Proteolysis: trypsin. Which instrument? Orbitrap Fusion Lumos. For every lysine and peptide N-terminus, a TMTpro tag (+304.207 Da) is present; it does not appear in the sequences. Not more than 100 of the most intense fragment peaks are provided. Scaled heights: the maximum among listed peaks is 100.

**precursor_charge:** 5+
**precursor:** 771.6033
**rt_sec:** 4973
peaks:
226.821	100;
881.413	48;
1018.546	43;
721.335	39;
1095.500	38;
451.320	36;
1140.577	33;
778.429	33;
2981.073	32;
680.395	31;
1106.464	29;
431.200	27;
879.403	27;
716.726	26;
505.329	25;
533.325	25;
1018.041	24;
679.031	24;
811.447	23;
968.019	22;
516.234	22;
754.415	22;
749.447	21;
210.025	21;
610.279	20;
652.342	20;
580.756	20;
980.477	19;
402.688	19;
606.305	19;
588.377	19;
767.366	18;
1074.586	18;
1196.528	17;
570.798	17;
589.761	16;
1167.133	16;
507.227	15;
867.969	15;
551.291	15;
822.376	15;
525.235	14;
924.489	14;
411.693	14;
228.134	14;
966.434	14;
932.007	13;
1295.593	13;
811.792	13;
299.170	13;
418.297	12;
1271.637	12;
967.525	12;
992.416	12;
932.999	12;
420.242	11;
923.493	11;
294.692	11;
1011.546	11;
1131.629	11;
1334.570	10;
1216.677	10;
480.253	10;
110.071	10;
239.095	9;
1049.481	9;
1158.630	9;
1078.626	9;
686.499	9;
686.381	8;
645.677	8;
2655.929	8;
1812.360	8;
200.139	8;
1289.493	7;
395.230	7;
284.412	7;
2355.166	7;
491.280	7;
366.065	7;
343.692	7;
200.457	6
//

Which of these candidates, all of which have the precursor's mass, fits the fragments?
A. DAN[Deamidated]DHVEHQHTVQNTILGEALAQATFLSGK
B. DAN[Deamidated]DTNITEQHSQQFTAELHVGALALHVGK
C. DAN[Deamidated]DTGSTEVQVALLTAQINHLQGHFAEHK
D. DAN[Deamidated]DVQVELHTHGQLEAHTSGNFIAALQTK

C.

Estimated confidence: high, 99%
Fragment matches:
* 1018.546 = y15^2+ isotope
* 721.335 = b4
* 451.320 = y1
* 879.403 = b6
* 716.726 = y16^3+
* 1018.041 = y15^2+
* 679.031 = y15^3+
* 968.019 = y14^2+ isotope
* 754.415 = y10^2+
* 606.305 = b3
* 588.377 = y2
* 1074.586 = y16^2+
* 1196.528 = b9
* 867.969 = y12^2+
* 822.376 = b5
* 966.434 = b7
* 932.007 = y13^2+
* 1295.593 = b10
* 299.170 = QVA internal
* 967.525 = y14^2+
* 420.242 = b1
* 923.493 = y13-NH3^2+
* 294.692 = y2^2+
* 1011.546 = y25^3+
* 110.071 = immonium H
* 1049.481 = b8-H2O
* 491.280 = b2